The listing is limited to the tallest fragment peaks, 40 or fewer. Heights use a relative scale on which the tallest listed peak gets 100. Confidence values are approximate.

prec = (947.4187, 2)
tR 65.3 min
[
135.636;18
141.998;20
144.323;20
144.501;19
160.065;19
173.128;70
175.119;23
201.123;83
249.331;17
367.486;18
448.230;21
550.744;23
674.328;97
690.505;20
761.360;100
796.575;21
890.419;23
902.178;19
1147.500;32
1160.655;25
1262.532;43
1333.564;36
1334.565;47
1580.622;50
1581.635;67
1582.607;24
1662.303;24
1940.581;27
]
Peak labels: {"175.12": "y1 +R", "448.23": "y3 +C[Carbamidomethyl]L", "674.33": "y5 +PE", "761.36": "y6 +S", "1147.50": "y9 +EEQ", "1262.53": "y10 +D", "1333.56": "y11 +A", "1580.62": "y13 +SC[Carbamidomethyl]", "201.12": "b2 +SI", "173.13": "a2", "1334.57": "y11 isotope", "1581.64": "y13 isotope"}
Matches:
  SIISC[Carbamidomethyl]ADEEQSPEC[Carbamidomethyl]LR, 0.99
Modified residues: carbamidomethylation on C5 and carbamidomethylation on C14; Calculated monoisotopic mass: 1892.8244 Da; Precursor mass error: -0.8 ppm; Explained intensity: 66%; Bond coverage: 9 of 15; Observed mass: 1892.823 Da; Stretches of unproven order: S1-I2, S4-C5, E8-Q10, P12-E13, C14-L15

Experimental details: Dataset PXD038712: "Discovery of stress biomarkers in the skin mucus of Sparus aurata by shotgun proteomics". Species: Sparus aurata. Experimental condition: material: skin mucus; treatment: hypoxia. The proteins had been digested by trypsin. Mass spectrometer: Q Exactive.